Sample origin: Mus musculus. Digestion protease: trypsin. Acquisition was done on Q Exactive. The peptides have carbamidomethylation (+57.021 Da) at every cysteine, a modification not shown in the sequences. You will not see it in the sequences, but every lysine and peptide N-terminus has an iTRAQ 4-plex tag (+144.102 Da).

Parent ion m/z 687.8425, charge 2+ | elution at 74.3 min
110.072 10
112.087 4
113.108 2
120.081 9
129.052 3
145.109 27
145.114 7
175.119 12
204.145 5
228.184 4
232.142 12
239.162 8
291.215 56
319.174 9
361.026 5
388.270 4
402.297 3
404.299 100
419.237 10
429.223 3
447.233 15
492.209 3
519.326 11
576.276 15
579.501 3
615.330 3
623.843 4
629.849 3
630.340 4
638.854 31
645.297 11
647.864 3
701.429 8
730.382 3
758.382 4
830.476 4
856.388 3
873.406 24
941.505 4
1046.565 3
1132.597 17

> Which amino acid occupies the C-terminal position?
Lysine, K.

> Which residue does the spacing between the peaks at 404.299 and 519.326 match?
Spacing 115.027 -> aspartate (D), residue mass 115.027.

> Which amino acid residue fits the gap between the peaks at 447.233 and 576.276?
Between the peaks lies a gap of 129.043, matching glutamate (E), for which the residue mass is 129.043.

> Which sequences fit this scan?
SSQES[Phospho]LDIK
Estimated confidence: 0.99

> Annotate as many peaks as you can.
  291.215 y1
  404.299 y2
  519.326 y3
  232.142 b1
  319.174 b2
  447.233 b3
  576.276 b4
  701.429 y5-H3PO4
  830.476 y6-H3PO4
  429.223 b3-H2O
  645.297 b5-H3PO4
  758.382 b6-H3PO4
  873.406 b7-H3PO4
  204.145 a1
  419.237 a3
  638.854 p-H3PO4++
  145.109 cleaved tag

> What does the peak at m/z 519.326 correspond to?
The ion y3 gives the peak at m/z 519.326; it corresponds to the last 3 residues (DIK), charge 1+.

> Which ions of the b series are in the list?
b1, b2, b3 and b4.